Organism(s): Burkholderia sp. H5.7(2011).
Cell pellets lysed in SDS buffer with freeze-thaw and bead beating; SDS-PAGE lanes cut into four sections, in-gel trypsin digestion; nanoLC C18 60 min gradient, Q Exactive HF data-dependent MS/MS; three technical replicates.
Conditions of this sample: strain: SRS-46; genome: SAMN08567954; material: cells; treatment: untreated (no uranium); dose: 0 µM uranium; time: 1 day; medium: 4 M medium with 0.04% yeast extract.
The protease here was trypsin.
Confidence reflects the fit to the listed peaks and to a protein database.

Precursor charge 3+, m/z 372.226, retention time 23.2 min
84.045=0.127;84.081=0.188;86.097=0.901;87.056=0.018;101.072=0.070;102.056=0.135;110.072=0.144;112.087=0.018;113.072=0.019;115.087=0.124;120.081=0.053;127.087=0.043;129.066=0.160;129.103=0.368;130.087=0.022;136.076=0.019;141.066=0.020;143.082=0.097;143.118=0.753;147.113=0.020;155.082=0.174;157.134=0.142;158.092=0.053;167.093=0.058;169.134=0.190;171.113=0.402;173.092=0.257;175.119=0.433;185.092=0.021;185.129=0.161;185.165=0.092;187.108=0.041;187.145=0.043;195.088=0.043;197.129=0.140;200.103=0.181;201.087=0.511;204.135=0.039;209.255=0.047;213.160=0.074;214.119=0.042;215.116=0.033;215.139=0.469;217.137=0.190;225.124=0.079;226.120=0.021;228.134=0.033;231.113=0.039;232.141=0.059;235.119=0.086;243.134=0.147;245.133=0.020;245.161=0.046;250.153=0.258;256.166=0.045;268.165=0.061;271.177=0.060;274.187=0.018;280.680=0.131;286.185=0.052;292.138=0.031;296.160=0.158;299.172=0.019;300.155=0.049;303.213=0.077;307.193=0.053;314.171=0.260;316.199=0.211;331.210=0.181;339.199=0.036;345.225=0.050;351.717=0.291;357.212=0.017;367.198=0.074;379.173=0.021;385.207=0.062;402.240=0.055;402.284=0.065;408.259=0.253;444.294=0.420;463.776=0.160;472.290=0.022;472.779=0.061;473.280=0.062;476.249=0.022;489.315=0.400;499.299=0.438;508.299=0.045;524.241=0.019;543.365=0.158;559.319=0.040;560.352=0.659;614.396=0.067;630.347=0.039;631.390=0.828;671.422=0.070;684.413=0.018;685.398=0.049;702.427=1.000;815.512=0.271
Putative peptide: VAELAAASVKR
ID confidence: firm
Calculated mass: 1113.6506 Da
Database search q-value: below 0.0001
Neutral mass: 1113.656 Da
Order not shown by the fragments: none
Peak identities:
84.05  imm. E-18
84.08  imm. K-17
86.10  imm. L/I
102.06  imm. E
112.09  imm. R-17
115.09  internal AA-28
143.08  internal AA
143.12  a2
157.13  internal LA-28
158.09  y1-17
171.11  b2
173.09  internal AE-28
175.12  y1
185.13  internal LA
187.11  internal SV
201.09  internal AE
214.12  internal AAA
215.14  internal EL-28
225.12  internal EL-18
243.13  internal EL
245.16  y4^2+
256.17  internal LAA
280.68  y5^2+
286.19  y2-17
296.16  internal AEL-18
300.16  b3
303.21  y2
307.19  y6-18^2+
314.17  internal AEL
316.20  y6^2+
339.20  y10^3+
351.72  y7^2+
385.21  internal AELA
402.28  y3
408.26  y8^2+
463.78  y9-18^2+
472.29  y4-17
472.78  y9^2+
473.28  y9^2+ iso1
489.32  y4
499.30  y10-18^2+
508.30  y10^2+
560.35  y5
631.39  y6
684.41  y7-18
685.40  y7-17
702.43  y7
815.51  y8